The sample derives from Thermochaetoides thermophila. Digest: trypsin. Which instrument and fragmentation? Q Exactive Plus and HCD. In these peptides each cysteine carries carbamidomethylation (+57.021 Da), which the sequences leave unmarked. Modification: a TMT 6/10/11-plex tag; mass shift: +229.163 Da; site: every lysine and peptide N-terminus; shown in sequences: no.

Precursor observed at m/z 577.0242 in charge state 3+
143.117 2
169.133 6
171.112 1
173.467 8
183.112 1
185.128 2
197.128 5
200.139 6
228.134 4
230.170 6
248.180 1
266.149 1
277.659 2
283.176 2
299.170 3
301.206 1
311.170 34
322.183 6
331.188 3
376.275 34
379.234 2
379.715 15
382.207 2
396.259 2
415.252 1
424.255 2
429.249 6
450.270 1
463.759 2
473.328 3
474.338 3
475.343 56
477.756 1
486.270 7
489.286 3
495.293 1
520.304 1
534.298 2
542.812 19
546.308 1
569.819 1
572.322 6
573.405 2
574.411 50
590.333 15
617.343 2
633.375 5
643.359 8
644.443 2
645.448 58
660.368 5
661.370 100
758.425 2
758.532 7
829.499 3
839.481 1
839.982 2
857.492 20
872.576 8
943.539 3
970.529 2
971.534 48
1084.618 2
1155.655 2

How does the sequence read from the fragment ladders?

The precursor at m/z 577.0242, charge 3+, has a neutral mass of 1728.051 Da.

y ladder (C-terminus first), start = water + proton (19.018):
y1 376.275: +357.257 = K(+229.16)
y2 475.343: +99.068 = V
y3 574.411: +99.068 = V
y4 645.448: +71.037 = A
y5 758.532: +113.084 = L/I
y6 872.576: +114.044 = N
The whole peptide (MH+) lies 856.48 above the last y ion, matching a gap, not read here

b-ion series, N-terminus onward, starting at 1.007 (a proton):
b1 301.206: +300.199 = A with the terminal +229.16
b3 489.286: +188.080 = possibly G + M, or S + T
b4 590.333: +101.047 = T
b5 661.370: +71.037 = A
b6 758.425: +97.055 = P
b7 857.492: +99.067 = V
b8 971.534: +114.042 = N
b9 1084.618: +113.084 = L/I
b10 1155.655: +71.037 = A
Final b -> MH+ less water: 555.39 = a gap, not read here

Reading, N- to C-terminus: A<gap 188.080>TAPVNLAVVK (unresolved stretches are given as masses). Each L may be isoleucine.

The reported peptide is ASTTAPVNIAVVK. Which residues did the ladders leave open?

ST accounts for the 188.080 gap (calc. 188.080).
Whole peptide: calculated 1728.055 Da, measured 1728.051.

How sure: near certain, 99%
Interpreted peaks: 143.117: int. AV-CO | 169.133: int. PV-CO | 171.112: int. AV | 185.128: int. IA | 197.128: int. PV | 200.139: int. NI-CO | 228.134: int. NI | 230.170: cleaved tag | 299.170: int. NIA | 301.206: b1 | 311.170: int. PVN | 376.275: y1 | 382.207: int. APVN | 424.255: int. PVNI | 475.343: y2 | 489.286: b3 | 495.293: int. PVNIA | 572.322: b4-H2O | 574.411: y3 | 590.333: b4 | 633.375: a5 | 643.359: b5-H2O | 645.448: y4 | 661.370: b5 | 758.425: b6 | 758.532: y5 | 829.499: a7 | 839.481: b7-H2O | 857.492: b7 | 872.576: y6 | 943.539: a8 | 971.534: b8 | 1084.618: b9 | 1155.655: b10